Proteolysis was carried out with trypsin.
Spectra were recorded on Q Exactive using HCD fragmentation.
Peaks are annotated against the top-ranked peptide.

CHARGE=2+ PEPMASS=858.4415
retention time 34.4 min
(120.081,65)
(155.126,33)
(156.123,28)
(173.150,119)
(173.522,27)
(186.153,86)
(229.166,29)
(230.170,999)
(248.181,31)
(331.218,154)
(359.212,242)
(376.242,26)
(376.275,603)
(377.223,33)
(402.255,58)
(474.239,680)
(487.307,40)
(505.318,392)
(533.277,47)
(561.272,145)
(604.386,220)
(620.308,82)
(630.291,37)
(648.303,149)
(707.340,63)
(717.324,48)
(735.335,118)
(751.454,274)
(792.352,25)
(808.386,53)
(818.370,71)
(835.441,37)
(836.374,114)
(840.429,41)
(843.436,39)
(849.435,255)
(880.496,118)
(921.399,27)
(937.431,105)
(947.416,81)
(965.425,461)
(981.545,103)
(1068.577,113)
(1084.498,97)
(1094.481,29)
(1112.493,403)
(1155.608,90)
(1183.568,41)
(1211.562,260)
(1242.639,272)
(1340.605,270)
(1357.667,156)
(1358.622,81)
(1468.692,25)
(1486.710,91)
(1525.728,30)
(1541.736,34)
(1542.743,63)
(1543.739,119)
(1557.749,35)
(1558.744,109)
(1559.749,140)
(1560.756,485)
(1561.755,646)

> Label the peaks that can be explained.
immonium F 120.08; cleaved tag 230.17; a1 331.22; b1 359.21; y1 376.28; b2 474.24; y2-H2O 487.31; y2 505.32; a3 533.28; b3 561.27; y3 604.39; a4 620.31; b4-H2O 630.29; b4 648.30; a5 707.34; b5-H2O 717.32; b5 735.34; y4 751.45; b6-H2O 818.37; parent-H2O++ 849.44; y5 880.50; a7 937.43; b7-H2O 947.42; b7 965.43; y6 981.55; y7 1068.58; a8 1084.50; b8-H2O 1094.48; b8 1112.49; y8 1155.61; a9 1183.57; b9 1211.56; y9 1242.64; b10 1340.61; y10 1357.67

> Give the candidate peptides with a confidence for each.
(tmt)-EDSSSTEFVEK(tmt)
Chance of being right: 99%